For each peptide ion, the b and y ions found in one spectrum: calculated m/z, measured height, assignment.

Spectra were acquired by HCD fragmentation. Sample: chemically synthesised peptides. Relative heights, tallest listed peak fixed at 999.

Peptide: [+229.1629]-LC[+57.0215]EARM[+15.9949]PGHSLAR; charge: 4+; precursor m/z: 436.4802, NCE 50
175.119,999 (y1)
246.156,370 (y2)
292.169,80 (y5²⁺)
320.680,10 (y6²⁺)
343.254,649 (b1)
359.240,260 (y3)
430.237,490 (b5²⁺)
446.272,769 (y4)
503.285,460 (b2)
583.331,80 (y5)
632.328,559 (b3)
640.353,90 (y6)
703.365,300 (b4)
737.405,60 (y7)
859.466,10 (b5)

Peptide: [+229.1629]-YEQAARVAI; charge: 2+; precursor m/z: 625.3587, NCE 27
132.102,50 (y1)
203.139,200 (y2)
302.207,40 (y3)
393.234,350 (b1)
458.309,30 (y4)
474.759,999 (b6²⁺)
522.276,470 (b2)
524.293,450 (b7²⁺)
529.346,60 (y5)
559.811,889 (b8²⁺)
600.383,100 (y6)
650.335,160 (b3)
721.372,170 (b4)
728.441,240 (y7)
792.409,70 (b5)
857.484,190 (y8)

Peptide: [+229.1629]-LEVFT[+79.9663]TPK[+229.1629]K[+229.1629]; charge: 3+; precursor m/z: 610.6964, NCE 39
343.254,519 (b1)
376.276,919 (y1)
415.797,809 (y3²⁺)
466.321,829 (y4²⁺)
472.297,999 (b2)
571.365,689 (b3)
718.434,230 (b4)
830.586,440 (y3)

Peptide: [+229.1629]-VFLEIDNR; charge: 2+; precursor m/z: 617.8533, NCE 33
175.119,80 (y1)
289.162,999 (y2)
329.239,170 (b1)
404.189,10 (y3)
476.307,90 (b2)
517.273,60 (y4)
589.391,80 (b3)
646.315,20 (y5)
718.434,160 (b4)
759.400,30 (y6)
831.518,40 (b5)
906.468,90 (y7)
946.545,350 (b6)
1060.588,20 (b7)

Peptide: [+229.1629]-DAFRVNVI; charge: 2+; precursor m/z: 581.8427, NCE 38
132.102,111 (y1)
231.170,185 (y2)
345.197,617 (b1)
360.206,666 (b4²⁺)
409.748,86 (y7²⁺)
416.234,654 (b2)
466.761,654 (b6²⁺)
516.295,222 (b7²⁺)
563.303,542 (b3)
600.383,74 (y5)
719.404,37 (b4)
747.451,111 (y6)
818.488,999 (y7)
932.515,49 (b6)

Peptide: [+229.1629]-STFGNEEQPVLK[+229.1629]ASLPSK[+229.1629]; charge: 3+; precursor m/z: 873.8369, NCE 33
317.202,140 (b1)
376.276,130 (y1)
418.250,120 (b2)
463.308,40 (y2)
560.361,999 (y3)
565.318,110 (b3)
594.889,190 (y7²⁺)
622.340,60 (b4)
651.431,220 (y8²⁺)
673.445,130 (y4)
700.966,20 (y9²⁺)
736.383,90 (b5)
749.492,509 (y10²⁺)
760.477,290 (y5)
813.521,150 (y11²⁺)
831.514,330 (y6)
865.425,150 (b6)
878.043,110 (y12²⁺)
894.998,529 (b12²⁺)
930.517,290 (b13²⁺)
942.564,40 (y13²⁺)
974.033,260 (b14²⁺)
994.468,150 (b7)
999.585,30 (y14²⁺)
1028.096,80 (y15²⁺)
1030.575,310 (b15²⁺)
1122.526,200 (b8)
1188.772,70 (y7)
1301.856,40 (y8)
1431.732,20 (b11)
1497.977,30 (y10)

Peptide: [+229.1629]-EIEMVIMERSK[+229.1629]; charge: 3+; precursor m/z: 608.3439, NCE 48
310.208,70 (y3²⁺)
359.213,559 (b1)
376.276,230 (y1)
440.250,20 (y5²⁺)
463.308,300 (y2)
472.297,300 (b2)
496.792,10 (y6²⁺)
601.339,999 (b3)
611.846,30 (y8²⁺)
619.409,40 (y3)
732.380,619 (b4)
732.909,20 (y10²⁺)
831.448,200 (b5)
879.492,40 (y5)
944.532,60 (b6)
992.576,40 (y6)
1091.644,30 (y7)
1222.685,30 (y8)

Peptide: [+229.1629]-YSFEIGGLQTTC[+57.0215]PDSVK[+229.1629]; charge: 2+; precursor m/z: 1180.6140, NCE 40
376.276,769 (y1)
393.234,330 (b1)
475.344,130 (y2)
480.266,420 (b2)
562.376,619 (y3)
627.334,260 (b3)
756.377,999 (b4)
774.456,420 (y5)
869.461,240 (b5)
926.482,240 (b6)
934.487,110 (y6)
983.504,350 (b7)
984.501,80 (y16²⁺)
1035.534,90 (y7)
1096.588,160 (b8)
1136.582,80 (y8)
1224.646,110 (b9)
1264.641,50 (y9)
1491.767,70 (y12)

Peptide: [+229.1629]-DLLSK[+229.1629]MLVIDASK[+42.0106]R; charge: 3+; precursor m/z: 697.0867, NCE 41
175.119,430 (y1)
345.197,500 (b1)
432.257,50 (y3)
458.281,280 (b2)
503.294,999 (y4)
508.331,270 (b5²⁺)
571.365,220 (b3)
573.852,430 (b6²⁺)
618.321,140 (y5)
630.393,450 (b7²⁺)
658.397,100 (b4)
679.928,340 (b8²⁺)
716.431,50 (y10²⁺)
731.405,200 (y6)
736.470,60 (b9²⁺)
759.947,90 (y11²⁺)
793.983,400 (b10²⁺)
816.489,50 (y12²⁺)
829.502,60 (b11²⁺)
830.473,100 (y7)
873.018,150 (b12²⁺)
943.557,100 (y8)
958.071,70 (b13²⁺)
1074.598,90 (y9)

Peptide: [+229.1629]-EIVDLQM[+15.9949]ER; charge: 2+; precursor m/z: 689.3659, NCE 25
175.119,250 (y1)
304.162,28 (y2)
359.213,222 (b1)
472.297,111 (b2)
571.365,111 (b3)
686.392,999 (b4)
692.340,611 (y5)
799.476,83 (b5)
807.367,28 (y6)
906.435,55 (y7)
927.535,83 (b6)
1019.519,55 (y8)
1203.613,55 (b8)

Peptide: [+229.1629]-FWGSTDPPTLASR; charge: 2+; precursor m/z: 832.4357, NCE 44
175.119,350 (y1)
262.151,90 (y2)
333.188,70 (y3)
377.239,529 (b1)
446.272,90 (y4)
547.320,230 (y5)
563.318,130 (b2)
620.339,150 (b3)
644.373,110 (y6)
707.371,140 (b4)
741.425,999 (y7)
808.419,20 (b5)
923.446,340 (b6)

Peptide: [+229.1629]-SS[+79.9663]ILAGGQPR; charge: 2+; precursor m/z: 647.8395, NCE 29
175.119,599 (y1)
272.172,619 (y2)
317.202,629 (b1)
400.230,90 (y3)
457.252,170 (y4)
484.201,450 (b2)
514.273,559 (y5)
585.310,749 (y6)
597.285,110 (b3)
698.394,879 (y7)
710.369,340 (b4)
781.406,240 (b5)
811.478,999 (y8)
838.427,90 (b6)
1023.507,370 (b8)

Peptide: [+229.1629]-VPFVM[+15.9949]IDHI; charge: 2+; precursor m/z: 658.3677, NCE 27
269.161,679 (y2)
329.239,859 (b1)
384.188,280 (y3)
497.272,90 (y4)
573.360,110 (b3)
592.820,999 (b8²⁺)
644.307,60 (y5)
672.428,230 (b4)
743.376,20 (y6)
819.464,130 (b5)
932.548,130 (b6)
987.497,340 (y8)
1047.575,390 (b7)